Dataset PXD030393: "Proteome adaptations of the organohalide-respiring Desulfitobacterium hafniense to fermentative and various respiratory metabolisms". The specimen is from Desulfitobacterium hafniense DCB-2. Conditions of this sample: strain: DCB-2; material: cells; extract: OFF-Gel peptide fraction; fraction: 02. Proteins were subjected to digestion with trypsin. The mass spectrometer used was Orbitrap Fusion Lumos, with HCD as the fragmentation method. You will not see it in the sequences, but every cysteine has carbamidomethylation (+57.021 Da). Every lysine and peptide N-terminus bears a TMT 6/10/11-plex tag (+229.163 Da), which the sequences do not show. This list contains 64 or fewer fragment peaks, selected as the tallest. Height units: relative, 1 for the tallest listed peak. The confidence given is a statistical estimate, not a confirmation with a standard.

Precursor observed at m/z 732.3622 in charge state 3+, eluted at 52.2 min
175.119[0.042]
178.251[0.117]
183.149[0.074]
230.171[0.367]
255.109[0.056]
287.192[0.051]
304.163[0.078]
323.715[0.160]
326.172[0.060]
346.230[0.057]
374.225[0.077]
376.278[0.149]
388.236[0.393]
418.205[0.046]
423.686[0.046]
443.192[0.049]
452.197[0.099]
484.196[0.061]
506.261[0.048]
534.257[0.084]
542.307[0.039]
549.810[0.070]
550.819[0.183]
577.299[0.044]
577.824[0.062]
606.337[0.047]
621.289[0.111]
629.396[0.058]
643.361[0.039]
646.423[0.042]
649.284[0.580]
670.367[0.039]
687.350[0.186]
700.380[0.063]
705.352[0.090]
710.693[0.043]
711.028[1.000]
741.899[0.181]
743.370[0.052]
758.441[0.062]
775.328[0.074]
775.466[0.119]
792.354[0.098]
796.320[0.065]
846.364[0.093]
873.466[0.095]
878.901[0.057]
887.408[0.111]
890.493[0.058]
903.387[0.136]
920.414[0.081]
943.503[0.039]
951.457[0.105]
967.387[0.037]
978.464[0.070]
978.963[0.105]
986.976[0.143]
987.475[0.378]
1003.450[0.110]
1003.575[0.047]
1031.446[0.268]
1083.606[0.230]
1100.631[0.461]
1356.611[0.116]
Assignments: 376.28 = y1 +K, 646.42 = y3 +NR, 323.72 = y3²⁺, 775.47 = y4 +E, 388.24 = y4²⁺, 890.49 = y5 +D, 1003.58 = y6 +L, 1100.63 = y7 +P, 550.82 = y7²⁺, 643.36 = y9²⁺ +GQ, 700.38 = y10²⁺ +N, 287.19 = b1 +G, 374.23 = b2 +S, 534.26 = b3 +C, 649.28 = b4 +D, 796.32 = b5 +M(ox), 967.39 = b7 +NG, 629.40 = y3-NH3, 758.44 = y4-NH3, 873.47 = y5-NH3, 1083.61 = y7-NH3, 542.31 = y7-NH3²⁺, 606.34 = y8-NH3²⁺, 846.36 = b6-CH4SO, 903.39 = b7-CH4SO, 1031.45 = b8-CH4SO, 1356.61 = b11-CH4SO, 346.23 = a2, 506.26 = a3, 621.29 = a4, 711.03 = precursor-CH4SO³⁺, 326.17 = PLD internal, 230.17 = cleaved tag
Peptide candidates:
* GSCDM(ox)NGQPLDENRK (0.99)
Modified residues: oxidation on M5
Theoretical neutral mass: 2194.0512 Da
Precursor mass error: +6.2 ppm
Matched intensity: 66%
Bond coverage: 13 of 14
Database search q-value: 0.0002
Taxon: Desulfitobacterium hafniense
Neutral mass: 2194.065 Da